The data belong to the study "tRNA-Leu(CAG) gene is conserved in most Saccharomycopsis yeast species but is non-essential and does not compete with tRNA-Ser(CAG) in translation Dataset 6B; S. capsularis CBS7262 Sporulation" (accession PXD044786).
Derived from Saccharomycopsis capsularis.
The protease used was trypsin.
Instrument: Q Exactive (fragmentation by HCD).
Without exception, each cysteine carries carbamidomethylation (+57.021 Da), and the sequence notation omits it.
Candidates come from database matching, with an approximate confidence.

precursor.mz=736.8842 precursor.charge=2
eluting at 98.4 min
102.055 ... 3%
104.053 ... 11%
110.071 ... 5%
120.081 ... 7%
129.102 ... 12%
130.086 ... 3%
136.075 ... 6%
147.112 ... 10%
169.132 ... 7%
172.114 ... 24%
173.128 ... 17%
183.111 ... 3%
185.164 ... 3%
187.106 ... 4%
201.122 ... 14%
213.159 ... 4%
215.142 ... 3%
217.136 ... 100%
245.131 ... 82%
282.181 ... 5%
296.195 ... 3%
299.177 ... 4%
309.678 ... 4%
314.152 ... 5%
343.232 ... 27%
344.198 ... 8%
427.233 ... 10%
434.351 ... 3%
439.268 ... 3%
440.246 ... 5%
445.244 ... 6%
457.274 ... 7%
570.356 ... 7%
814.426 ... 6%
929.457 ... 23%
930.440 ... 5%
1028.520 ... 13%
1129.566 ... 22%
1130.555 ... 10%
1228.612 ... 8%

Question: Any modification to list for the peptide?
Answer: No modification to report.

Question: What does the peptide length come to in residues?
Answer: 13 residues long.

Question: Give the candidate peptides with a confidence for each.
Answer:
#1 MLVTVDEDLNPVK: secure, 99%

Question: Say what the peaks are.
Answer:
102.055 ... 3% [immonium E]
104.053 ... 11% [immonium M]
110.071 ... 5% [n/a]
120.081 ... 7% [n/a]
129.102 ... 12% [y1-H2O]
130.086 ... 3% [y1-NH3]
136.075 ... 6% [n/a]
147.112 ... 10% [y1]
169.132 ... 7% [n/a]
172.114 ... 24% [n/a]
173.128 ... 17% [int VT-CO]
183.111 ... 3% [int VT-H2O]
185.164 ... 3% [int LV-CO]
187.106 ... 4% [n/a]
201.122 ... 14% [int VT]
213.159 ... 4% [int LV]
215.142 ... 3% [n/a]
217.136 ... 100% [a2]
245.131 ... 82% [b2]
282.181 ... 5% [n/a]
296.195 ... 3% [n/a]
299.177 ... 4% [n/a]
309.678 ... 4% [n/a]
314.152 ... 5% [n/a]
343.232 ... 27% [y3]
344.198 ... 8% [b3]
427.233 ... 10% [b4-H2O]
434.351 ... 3% [n/a]
439.268 ... 3% [n/a]
440.246 ... 5% [y4-NH3]
445.244 ... 6% [b4]
457.274 ... 7% [y4]
570.356 ... 7% [y5]
814.426 ... 6% [y7]
929.457 ... 23% [y8]
930.440 ... 5% [n/a]
1028.520 ... 13% [y9]
1129.566 ... 22% [y10]
1130.555 ... 10% [n/a]
1228.612 ... 8% [n/a]